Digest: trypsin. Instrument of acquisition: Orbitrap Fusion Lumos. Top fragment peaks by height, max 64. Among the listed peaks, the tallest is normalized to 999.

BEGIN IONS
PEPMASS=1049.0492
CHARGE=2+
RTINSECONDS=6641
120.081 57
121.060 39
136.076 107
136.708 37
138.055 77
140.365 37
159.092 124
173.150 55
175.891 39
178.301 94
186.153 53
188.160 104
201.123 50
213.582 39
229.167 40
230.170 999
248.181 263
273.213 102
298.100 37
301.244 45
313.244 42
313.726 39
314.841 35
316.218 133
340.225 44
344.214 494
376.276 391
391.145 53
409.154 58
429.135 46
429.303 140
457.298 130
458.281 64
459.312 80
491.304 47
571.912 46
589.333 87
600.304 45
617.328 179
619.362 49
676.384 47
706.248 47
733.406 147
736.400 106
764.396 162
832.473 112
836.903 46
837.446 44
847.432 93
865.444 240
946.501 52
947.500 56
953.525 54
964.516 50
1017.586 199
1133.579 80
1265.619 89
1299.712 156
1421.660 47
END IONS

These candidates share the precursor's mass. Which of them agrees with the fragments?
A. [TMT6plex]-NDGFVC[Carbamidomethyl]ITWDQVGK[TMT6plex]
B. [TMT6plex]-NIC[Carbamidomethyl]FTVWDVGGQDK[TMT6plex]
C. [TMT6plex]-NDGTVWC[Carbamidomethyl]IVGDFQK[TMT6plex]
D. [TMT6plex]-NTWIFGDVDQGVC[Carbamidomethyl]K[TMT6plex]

Option: B; peptide: [TMT6plex]-NIC[Carbamidomethyl]FTVWDVGGQDK[TMT6plex].

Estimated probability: 99%
Ion assignments:
  376.276 y1
  491.304 y2
  619.362 y3
  676.384 y4
  733.406 y5
  832.473 y6
  947.500 y7
  1133.579 y8
  344.214 b1
  457.298 b2
  617.328 b3
  764.396 b4
  865.444 b5
  964.516 b6
  1265.619 b8
  600.304 b3-NH3
  847.432 b5-H2O
  946.501 b6-H2O
  316.218 a1
  429.303 a2
  589.333 a3
  736.400 a4
  837.446 a5
  201.123 int(TV)
  391.145 int(C[Carbamidomethyl]FT-H2O)
  409.154 int(C[Carbamidomethyl]FT)
  120.081 F immonium
  159.092 W immonium
  230.170 tag ion